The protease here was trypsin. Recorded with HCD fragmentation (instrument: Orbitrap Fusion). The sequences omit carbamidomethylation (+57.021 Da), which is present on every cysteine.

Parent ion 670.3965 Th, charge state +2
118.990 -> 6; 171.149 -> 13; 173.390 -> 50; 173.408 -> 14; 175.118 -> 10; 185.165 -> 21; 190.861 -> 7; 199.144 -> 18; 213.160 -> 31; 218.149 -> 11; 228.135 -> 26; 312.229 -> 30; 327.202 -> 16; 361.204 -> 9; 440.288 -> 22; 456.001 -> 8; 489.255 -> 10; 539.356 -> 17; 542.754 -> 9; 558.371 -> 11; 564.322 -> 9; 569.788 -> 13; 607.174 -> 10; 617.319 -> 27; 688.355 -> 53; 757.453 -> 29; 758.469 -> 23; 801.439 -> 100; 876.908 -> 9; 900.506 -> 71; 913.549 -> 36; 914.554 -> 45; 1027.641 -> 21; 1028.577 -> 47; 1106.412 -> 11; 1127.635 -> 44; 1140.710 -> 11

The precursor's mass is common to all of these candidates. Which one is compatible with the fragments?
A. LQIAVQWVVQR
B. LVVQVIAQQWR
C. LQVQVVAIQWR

Answer B: LVVQVIAQQWR.

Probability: 99%
Labelled peaks: {"y1 +R": 175.118, "y2 +W": 361.204, "y3 +Q": 489.255, "y4 +Q": 617.319, "y5 +A": 688.355, "y6 +I": 801.439, "y7 +V": 900.506, "y8 +Q": 1028.577, "y9 +V": 1127.635, "y9 2+": 564.322, "b2 +LV": 213.160, "b3 +V": 312.229, "b4 +Q": 440.288, "b5 +V": 539.356, "a2": 185.165, "internal VV-CO": 171.149, "internal VV": 199.144, "internal VQ": 228.135, "internal VVQ": 327.202}